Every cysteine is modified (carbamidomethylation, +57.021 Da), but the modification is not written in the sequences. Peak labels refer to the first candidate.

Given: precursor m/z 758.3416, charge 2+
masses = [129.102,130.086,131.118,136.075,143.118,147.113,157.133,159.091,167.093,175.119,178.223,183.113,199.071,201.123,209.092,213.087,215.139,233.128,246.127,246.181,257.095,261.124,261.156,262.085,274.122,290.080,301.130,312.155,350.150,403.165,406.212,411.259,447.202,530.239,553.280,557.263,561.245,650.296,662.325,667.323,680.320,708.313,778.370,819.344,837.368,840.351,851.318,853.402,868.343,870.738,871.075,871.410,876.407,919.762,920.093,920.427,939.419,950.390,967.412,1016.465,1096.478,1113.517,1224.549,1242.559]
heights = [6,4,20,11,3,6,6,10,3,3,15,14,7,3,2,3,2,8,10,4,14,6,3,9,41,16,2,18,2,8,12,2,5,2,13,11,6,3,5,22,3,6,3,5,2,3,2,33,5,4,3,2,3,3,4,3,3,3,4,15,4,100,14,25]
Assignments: [(147.113, "y1 +K"), (246.181, "y2 +V"), (406.212, "y3 +C"), (553.280, "y4 +F"), (667.323, "y5 +N"), (853.402, "y6 +W"), (1016.465, "y7 +Y"), (1113.517, "y8 +P"), (557.263, "y8^2+"), (1242.559, "y9 +E"), (274.122, "b2 +LC"), (403.165, "b3 +E"), (129.102, "y1-18"), (130.086, "y1-17"), (650.296, "y5-17"), (1224.549, "y9-18"), (246.127, "a2"), (233.128, "internal PY-28"), (261.124, "internal PY"), (262.085, "internal CE-28"), (290.080, "internal CE"), (301.130, "internal WN"), (350.150, "internal YW"), (447.202, "internal PYW"), (561.245, "internal PYWN"), (708.313, "internal PYWNF"), (868.343, "internal PYWNFC"), (136.075, "Y immonium"), (159.091, "W immonium")]
Proposed peptides: {"LCEPYWNFCVK": 0.99}
Modified residues: only the fixed ones
Formula: C70H98N16O18S2
Mass error: +0.0 ppm
Share of listed intensity explained: 70%
Precursor neutral mass: 1514.669 Da
Stretches of unproven order: L1-C2

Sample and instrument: In terms of species, the sample is from Plasmodium berghei anka. Conditions of this sample: strain: ANKA; extract: anti-HA co-immunoprecipitation.